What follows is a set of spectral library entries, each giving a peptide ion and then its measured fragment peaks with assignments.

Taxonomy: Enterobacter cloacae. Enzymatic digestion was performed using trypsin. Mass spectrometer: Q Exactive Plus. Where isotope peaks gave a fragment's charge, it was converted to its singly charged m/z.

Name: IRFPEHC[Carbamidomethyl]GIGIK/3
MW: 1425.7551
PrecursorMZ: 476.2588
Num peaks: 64
101.07 114
102.06 167 imm. E
110.07 696 imm. H
120.08 332 imm. F
127.09 160 b2-NH3²⁺
129.10 595 y1-H2O
130.09 505 y1-NH3
133.04 119 imm. C(cam)
136.08 286
143.12 96
147.11 483 y1
157.13 87
159.08 121
159.09 253
173.13 142
175.12 411
185.13 67
185.17 164
199.18 74
201.12 193
215.14 70
253.17 87 b2-NH3
270.19 78 b2
288.20 120
317.22 85 y3
322.19 92
359.24 165
375.18 69
388.16 92 internal C[Carbamidomethyl]GIG
417.26 155 b3
452.23 89
472.33 104
487.33 141 y5
512.30 92
554.35 124
583.33 86
615.36 189 a5
618.32 87
621.31 102
630.32 164 y6-NH3
643.36 571 b5
647.36 313 y6
750.38 66
752.42 248 a6
766.37 127
780.42 545 b6
784.41 117 y7
784.42 83
825.32 84
843.33 170
847.29 91
906.46 192
907.33 316
912.45 236 a7
940.45 219 b7
997.47 805 b8
1082.56 678 a9
1110.55 137 b9
1158.56 203
1167.57 999 b10
1252.67 125
1347.67 73
1408.75 103
1426.77 780 p
Chance of being right: 99%